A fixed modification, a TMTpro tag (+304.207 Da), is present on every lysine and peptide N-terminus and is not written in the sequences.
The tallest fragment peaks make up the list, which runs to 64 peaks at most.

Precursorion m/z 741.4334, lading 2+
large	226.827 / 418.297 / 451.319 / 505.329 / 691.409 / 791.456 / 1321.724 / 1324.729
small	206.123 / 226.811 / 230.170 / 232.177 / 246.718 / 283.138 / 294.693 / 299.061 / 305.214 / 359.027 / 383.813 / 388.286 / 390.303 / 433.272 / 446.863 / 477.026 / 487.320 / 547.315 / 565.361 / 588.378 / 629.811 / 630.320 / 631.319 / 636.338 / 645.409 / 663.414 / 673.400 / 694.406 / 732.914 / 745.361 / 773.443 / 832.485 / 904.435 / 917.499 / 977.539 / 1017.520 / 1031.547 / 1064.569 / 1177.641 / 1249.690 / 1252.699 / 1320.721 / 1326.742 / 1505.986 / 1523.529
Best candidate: LSWPENK (99%)
Modifications: only the fixed ones
Chemical formula: C56[13C]14H110N12[15N]4O18
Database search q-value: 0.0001
Order not fixed by the main ion series: none
Peak assignments: tag ion = 305.214 | a1 = 390.303 | b1 = 418.297 | y1 = 451.319 | b2-18 = 487.320 | b2 = 505.329 | y2 = 565.361 | a3 = 663.414 | b3-18 = 673.400 | b3 = 691.409 | y3 = 694.406 | precursor-17^2 = 732.914 | y4-18 = 773.443 | y4 = 791.456 | b5 = 917.499 | y5 = 977.539 | b6 = 1031.547 | y6 = 1064.569

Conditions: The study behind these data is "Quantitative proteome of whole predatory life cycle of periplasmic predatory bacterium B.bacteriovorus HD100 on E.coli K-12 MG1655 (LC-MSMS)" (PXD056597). Sample origin: Bdellovibrio bacteriovorus HD100. The sample: strain: HD100 and K-12 MG1655; material: cell pellet; genotype: wild type; medium: Ca/HEPES buffer. The enzyme used for digestion was trypsin. Instrument for these spectra: Orbitrap Fusion Lumos.